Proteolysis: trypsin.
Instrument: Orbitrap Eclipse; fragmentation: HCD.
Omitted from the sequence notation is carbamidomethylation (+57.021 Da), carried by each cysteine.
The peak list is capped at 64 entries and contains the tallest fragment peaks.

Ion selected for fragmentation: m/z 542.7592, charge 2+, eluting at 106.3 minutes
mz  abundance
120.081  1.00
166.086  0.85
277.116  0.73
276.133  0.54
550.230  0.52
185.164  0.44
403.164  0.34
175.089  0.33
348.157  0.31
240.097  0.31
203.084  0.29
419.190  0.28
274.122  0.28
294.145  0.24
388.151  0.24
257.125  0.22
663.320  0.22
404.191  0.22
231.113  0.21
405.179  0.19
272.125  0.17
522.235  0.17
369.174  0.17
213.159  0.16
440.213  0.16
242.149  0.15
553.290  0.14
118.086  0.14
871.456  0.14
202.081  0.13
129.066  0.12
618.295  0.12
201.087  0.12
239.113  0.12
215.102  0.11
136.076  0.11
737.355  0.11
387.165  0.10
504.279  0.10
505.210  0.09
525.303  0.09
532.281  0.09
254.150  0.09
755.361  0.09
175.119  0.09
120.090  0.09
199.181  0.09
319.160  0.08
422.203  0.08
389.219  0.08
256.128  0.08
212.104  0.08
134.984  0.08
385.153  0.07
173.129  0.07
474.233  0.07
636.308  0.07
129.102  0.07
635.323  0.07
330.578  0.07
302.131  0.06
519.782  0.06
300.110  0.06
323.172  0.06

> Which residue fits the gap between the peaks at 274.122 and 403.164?
Delta = 129.042; match: glutamate (E) (residue mass 129.043).

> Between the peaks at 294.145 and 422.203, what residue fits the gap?
The spacing of 128.058 matches glutamine (Q), whose residue mass is 128.059.

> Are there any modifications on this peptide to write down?
No, none to report.

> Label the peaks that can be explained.
166.086 [y1], 294.145 [y2], 422.203 [y3], 203.084 [b2], 274.122 [b3], 403.164 [b4], 550.230 [b5], 663.320 [b6], 276.133 [y2-H2O], 277.116 [y2-NH3], 404.191 [y3-H2O], 405.179 [y3-NH3], 385.153 [b4-H2O], 175.089 [a2], 522.235 [a5], 635.323 [a6], 201.087 [int AE], 242.149 [int IQ], 257.125 [int QQ], 272.125 [int AAE], 348.157 [int AEF], 389.219 [int FIQ], 419.190 [int AAEF], 120.081 [F immonium]

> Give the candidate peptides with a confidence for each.
MAAEFIQQF (prob. 0.99)

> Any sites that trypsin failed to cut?
Zero.